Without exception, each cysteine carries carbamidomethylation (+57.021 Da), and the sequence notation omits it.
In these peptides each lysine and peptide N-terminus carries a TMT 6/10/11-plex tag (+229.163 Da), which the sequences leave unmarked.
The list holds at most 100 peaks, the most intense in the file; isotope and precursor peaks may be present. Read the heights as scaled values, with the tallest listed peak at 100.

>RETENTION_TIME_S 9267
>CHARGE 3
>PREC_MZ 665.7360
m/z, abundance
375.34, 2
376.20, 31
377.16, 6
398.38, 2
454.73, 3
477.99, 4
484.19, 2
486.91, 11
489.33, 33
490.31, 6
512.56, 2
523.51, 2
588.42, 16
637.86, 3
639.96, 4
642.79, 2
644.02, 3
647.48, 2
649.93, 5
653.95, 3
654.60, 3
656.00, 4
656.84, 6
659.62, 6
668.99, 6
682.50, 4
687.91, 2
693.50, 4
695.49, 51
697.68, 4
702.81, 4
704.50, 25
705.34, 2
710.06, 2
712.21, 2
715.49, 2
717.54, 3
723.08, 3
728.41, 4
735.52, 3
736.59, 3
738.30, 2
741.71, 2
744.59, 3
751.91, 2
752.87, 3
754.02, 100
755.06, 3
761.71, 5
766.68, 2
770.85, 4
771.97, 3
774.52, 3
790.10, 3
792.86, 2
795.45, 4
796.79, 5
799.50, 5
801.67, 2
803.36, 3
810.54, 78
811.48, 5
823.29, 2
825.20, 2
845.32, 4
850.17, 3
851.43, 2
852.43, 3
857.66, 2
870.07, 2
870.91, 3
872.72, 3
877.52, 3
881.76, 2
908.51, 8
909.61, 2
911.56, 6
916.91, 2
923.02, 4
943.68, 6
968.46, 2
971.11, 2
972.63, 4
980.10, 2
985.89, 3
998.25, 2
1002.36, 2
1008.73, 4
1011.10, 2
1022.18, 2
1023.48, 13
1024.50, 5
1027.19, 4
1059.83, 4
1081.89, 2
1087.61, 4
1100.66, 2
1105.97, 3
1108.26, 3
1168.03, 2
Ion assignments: 376.20 (y1+); 377.16 (y1+ iso1); 486.91 (y7++); 489.33 (y2+); 490.31 (y2+ iso1); 588.42 (y3+); 695.49 (b11-H2O++); 704.50 (b11++); 754.02 (b12++); 795.45 (b5+); 810.54 (b13++); 908.51 (b6+); 909.61 (b6+ iso1); 972.63 (y7+); 1023.48 (b7+); 1024.50 (b7+ iso1); 1087.61 (y8+)
Proposed sequence: PQNLLLDPDTAVLK
Probability correct: 0.99
Other candidates: -
Modifications: only the fixed ones; Error: +2.2 ppm; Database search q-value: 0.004; Protein: Glycogen synthase kinase-3 beta (GSK3B, P49841); Organism: Homo sapiens

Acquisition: Taxonomy: Homo sapiens. Proteolysis: trypsin. Instrument: Orbitrap Fusion; fragmentation: CID. Fragments were measured at unit resolution, so match them within 0.5 m/z.